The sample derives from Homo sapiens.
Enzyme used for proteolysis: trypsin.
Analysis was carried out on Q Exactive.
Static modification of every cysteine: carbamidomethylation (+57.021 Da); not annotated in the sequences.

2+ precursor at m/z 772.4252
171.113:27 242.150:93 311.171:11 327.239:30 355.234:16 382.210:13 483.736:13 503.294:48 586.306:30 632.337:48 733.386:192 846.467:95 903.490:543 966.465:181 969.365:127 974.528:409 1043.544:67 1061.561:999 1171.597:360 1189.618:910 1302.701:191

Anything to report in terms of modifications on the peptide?
No, none to report.

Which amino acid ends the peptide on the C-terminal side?
The residue is arginine (R).

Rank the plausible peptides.
VAAIQSAGLTETLNR (confidence 0.99)

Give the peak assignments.
503.294: y4
632.337: y5 +E
733.386: y6 +T
846.467: y7 +L
903.490: y8 +G
974.528: y9 +A
1061.561: y10 +S
1189.618: y11 +Q
1302.701: y12 +I
171.113: b2 +VA
242.150: b3 +A
355.234: b4 +I
1043.544: y10-18
1171.597: y11-18
586.306: y11-18(2+)
327.239: a4